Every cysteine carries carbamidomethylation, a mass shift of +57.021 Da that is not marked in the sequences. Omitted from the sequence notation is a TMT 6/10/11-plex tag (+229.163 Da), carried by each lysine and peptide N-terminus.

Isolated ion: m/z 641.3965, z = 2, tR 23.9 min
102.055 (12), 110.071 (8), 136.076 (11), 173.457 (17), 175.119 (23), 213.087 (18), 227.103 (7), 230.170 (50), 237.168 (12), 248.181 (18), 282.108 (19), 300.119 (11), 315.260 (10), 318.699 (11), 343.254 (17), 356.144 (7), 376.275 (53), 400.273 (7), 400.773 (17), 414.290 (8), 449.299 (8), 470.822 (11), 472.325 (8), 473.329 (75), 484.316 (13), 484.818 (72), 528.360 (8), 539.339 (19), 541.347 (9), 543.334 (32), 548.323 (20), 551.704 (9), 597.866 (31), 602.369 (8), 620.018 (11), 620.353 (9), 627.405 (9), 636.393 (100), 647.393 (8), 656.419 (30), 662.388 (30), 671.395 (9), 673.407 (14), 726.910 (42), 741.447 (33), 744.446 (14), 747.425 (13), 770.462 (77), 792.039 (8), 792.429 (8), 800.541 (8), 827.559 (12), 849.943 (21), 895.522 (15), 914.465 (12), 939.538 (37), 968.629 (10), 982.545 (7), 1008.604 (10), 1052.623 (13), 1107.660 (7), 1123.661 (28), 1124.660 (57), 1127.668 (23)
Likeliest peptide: LGGGLNPGLVR
Confidence: 90%
Also possible: nothing close
Formula: C54[13C]4H101N16[15N]O15
Monoisotopic mass: 1280.7768 Da
Explained intensity: 17%
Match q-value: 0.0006
From protein: WD repeat-containing protein 81 (WDR81, Q562E7)
Position in protein: 1780-1790
Measured neutral mass: 1280.778 Da
Ion assignments: 230.17 tag ion, 939.54 y10, 741.45 b6, 175.12 y1, 343.25 b1, 895.52 b8, 315.26 a1, 1008.60 b9, 627.41 b5, 541.35 y5, 400.27 b2

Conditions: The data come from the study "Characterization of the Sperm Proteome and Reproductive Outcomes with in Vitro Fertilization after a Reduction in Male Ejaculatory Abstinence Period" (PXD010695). Taxon: Homo sapiens. Recorded for this sample: material: sperm from semen; clinical group: normal. Proteolysis: trypsin. Acquisition: HCD on Orbitrap Fusion.